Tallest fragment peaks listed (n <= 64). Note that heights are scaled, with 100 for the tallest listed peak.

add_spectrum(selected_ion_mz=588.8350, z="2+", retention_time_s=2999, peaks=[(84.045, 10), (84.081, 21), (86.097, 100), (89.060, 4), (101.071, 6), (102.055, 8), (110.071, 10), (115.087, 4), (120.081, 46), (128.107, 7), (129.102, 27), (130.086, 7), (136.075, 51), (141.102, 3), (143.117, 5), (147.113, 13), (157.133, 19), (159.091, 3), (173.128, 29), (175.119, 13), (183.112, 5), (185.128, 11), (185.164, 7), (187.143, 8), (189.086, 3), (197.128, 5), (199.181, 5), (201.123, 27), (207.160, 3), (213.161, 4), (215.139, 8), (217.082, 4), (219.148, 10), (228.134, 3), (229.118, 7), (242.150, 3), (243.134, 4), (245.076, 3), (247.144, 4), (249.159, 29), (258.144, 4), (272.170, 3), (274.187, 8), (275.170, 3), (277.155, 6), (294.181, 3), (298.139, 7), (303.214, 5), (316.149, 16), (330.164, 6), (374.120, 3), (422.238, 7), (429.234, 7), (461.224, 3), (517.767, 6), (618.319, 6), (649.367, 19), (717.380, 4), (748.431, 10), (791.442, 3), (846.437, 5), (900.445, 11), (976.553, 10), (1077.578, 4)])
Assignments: {"y1 +K": 147.11, "y2 +Q": 275.17, "y3 +F": 422.24, "y6 +GGI": 649.37, "y7 +V": 748.43, "y9 +DL": 976.55, "y10 +T": 1077.58, "b2 +VT": 201.12, "b3 +D": 316.15, "b4 +L": 429.23, "y1-H2O": 129.10, "y1-NH3": 130.09, "y2-NH3": 258.14, "b2-H2O": 183.11, "b3-H2O": 298.14, "a2": 173.13, "int(LV-CO)": 185.16, "int(TD-CO)": 189.09, "int(LV)": 213.16, "int(TD)": 217.08, "int(GGI)": 228.13, "int(DL)": 229.12, "int(TDL)": 330.16, "Imm-Q-NH3": 84.05, "Imm-K-NH3": 84.08, "Imm-L/I": 86.10, "Imm-Q": 101.07, "Imm-F": 120.08}
Putative IDs:
1) VTDLVGGIFQK - 99%
PTMs: none
Calculated mass: 1175.6550 Da
Matched intensity: 59%
Bond coverage: 8 of 10
Protein: Mitochondrial import inner membrane translocase subunit TIM44 (LOC103508306, A0A1S3CZK3)
Position in protein: 264-274
Organism: Diaphorina citri
Precursor neutral mass: 1175.655 Da
Order not shown by the fragments: G6-I8

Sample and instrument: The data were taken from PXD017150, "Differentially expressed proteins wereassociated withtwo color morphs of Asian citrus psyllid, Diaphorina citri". Species: Diaphorina citri. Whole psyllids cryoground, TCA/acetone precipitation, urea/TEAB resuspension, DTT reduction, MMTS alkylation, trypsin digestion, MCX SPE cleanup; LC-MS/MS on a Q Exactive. Digestion enzyme: trypsin. The data come from Q Exactive.